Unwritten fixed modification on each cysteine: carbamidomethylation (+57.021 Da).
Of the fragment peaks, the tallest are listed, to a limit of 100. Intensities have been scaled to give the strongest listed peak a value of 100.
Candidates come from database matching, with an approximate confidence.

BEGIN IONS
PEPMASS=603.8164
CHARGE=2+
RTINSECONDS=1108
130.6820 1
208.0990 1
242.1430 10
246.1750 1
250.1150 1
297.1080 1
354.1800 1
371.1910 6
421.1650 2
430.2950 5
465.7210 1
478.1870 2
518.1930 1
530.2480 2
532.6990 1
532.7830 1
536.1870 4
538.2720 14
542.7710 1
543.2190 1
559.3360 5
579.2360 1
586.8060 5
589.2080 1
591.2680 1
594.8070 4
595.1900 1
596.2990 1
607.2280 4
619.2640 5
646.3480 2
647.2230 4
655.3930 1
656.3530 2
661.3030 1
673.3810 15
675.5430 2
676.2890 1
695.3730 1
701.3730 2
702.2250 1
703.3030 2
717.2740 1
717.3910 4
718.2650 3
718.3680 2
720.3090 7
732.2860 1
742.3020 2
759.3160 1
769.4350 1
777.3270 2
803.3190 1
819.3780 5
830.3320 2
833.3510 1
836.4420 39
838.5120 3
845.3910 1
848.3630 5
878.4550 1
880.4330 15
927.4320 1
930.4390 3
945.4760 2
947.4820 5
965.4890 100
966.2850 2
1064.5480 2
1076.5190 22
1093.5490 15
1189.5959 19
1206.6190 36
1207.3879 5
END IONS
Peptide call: LQEYNEALVK
Confidence: 0.99
Calculated mass: 1205.6292 Da
Intensity explained: 68%
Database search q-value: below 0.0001
Protein match: Phospholipase A-2-activating protein (PDIGIT_LOCUS3221, A0A9W4XFV3)
Location: 520-529
Taxon: Periconia digitata
What each peak is: 965.4890 -> y8 | 836.4420 -> y7 | 1206.6190 -> prec | 1076.5190 -> y9-NH3 | 673.3810 -> y6 | 1093.5490 -> y9 | 538.2720 -> y9-H2O²⁺ | 242.1430 -> b2 | 371.1910 -> b3 | 559.3360 -> y5 | 430.2950 -> y4 | 947.4820 -> y8-H2O | 848.3630 -> b7 | 594.8070 -> prec-H2O²⁺ | 777.3270 -> b6 | 656.3530 -> y6-NH3 | 478.1870 -> int. YNEA | 421.1650 -> int. QEY | 246.1750 -> y2 | 759.3160 -> b6-H2O

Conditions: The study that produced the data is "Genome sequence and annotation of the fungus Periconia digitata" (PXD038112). The sample analysed here came from Periconia digitata. The sample: strain: Y3 (CNCM I-4278); material: mycelium. The proteins were cleaved with trypsin. Data acquired on timsTOF Pro.